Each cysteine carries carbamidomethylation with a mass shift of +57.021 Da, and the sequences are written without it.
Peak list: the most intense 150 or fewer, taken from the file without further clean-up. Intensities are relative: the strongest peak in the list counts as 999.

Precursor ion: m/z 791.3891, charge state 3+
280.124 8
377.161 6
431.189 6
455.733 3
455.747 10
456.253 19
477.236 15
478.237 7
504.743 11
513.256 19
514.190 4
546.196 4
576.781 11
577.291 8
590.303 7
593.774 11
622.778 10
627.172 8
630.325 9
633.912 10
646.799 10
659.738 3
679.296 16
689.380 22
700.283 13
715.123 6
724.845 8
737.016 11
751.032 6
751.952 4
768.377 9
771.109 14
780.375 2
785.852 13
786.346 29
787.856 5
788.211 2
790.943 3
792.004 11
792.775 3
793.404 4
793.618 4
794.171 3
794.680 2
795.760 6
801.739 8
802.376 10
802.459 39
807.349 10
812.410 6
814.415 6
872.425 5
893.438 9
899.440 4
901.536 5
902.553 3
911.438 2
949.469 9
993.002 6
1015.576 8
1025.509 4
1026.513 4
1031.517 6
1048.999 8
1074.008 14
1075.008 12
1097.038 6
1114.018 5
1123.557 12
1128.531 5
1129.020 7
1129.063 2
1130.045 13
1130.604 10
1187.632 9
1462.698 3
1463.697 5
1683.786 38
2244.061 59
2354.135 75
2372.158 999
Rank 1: KPSYTPHVDCGDNVIVINSEK
Confidence: fairly high
PTMs: only the fixed ones
Chemical formula: C102H162N28O35S
Calculated monoisotopic mass: 2371.1478 Da
Precursor mass error: -1.0 ppm
Intensity explained: 73%
Bonds covered: 12 of 20
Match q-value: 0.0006
Protein's organism: Flavobacterium johnsoniae
Observed mass: 2371.145 Da
Specificity: one end was not made by the enzyme
Stretches of unproven order: S3-V8, V16-I17, N18-S19, E20-K21
Peak identities:
y4	477.24
y6	689.38
y7	802.46
y8	901.54
y9	1015.58
y10	1130.60
y11	1187.63
y13	1462.70
y19++	1074.01
y20	2244.06
b8++	455.75
b9	1025.51
b9++	513.26
b12++	679.30
b14++	785.85
b15	1683.79
b19++	1049.00
y20-NH3++	1114.02
b7-H2O	793.40
b9-NH3++	504.74
prec	2372.16
y4 isotope	478.24
b9 isotope	1026.51
y13 isotope	1463.70

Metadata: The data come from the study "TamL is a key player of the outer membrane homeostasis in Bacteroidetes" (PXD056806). Sample species: Flavobacterium johnsoniae. The sample: medium: CYE medium. Cleaved with trypsin. Spectrometer: timsTOF Pro.